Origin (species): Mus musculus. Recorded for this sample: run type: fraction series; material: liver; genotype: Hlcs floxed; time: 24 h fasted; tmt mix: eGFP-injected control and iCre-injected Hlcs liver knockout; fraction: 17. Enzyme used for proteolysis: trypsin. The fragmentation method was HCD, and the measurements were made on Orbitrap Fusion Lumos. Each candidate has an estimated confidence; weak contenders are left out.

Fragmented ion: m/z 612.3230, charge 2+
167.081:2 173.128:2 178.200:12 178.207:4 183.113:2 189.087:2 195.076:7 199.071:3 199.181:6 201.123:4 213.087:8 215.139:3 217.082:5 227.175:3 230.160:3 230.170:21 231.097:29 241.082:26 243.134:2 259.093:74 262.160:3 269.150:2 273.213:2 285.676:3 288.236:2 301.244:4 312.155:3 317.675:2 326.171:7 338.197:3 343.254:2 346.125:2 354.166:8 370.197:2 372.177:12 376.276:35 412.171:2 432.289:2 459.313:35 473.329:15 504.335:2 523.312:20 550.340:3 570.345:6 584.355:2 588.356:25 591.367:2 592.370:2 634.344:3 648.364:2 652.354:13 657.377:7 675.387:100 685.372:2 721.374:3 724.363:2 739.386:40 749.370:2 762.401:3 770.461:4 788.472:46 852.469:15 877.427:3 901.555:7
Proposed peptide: EEILSEM[+15.9949]K[+229.1629] (99%)
Mods: oxidation on M7 and a TMT 6/10/11-plex tag on K8
Elemental formula: C49[13C]4H91N10[15N]O19S
Calculated mass: 1222.6318 Da
Mass error: -0.3 ppm
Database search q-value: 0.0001
Organism: Mus musculus
Measured neutral mass: 1222.631 Da
Residues whose order the peaks leave open: none
Explained peaks: {"376.276": "y1", "523.312": "y2", "652.354": "y3", "739.386": "y4", "370.197": "y4++", "852.469": "y5", "259.093": "b2", "372.177": "b3", "459.313": "y2-CH4SO", "588.356": "y3-CH4SO", "634.344": "y3-H2O", "675.387": "y4-CH4SO", "721.374": "y4-H2O", "338.197": "y4-CH4SO++", "788.472": "y5-CH4SO", "901.555": "y6-CH4SO", "241.082": "b2-H2O", "354.166": "b3-H2O", "231.097": "a2", "173.128": "int. LS-CO", "183.113": "int. LS-H2O", "189.087": "int. SE-CO", "199.071": "int. SE-H2O", "199.181": "int. IL-CO", "201.123": "int. LS", "215.139": "int. EI-CO", "217.082": "int. SE", "227.175": "int. IL", "243.134": "int. EI", "230.170": "intact tag"}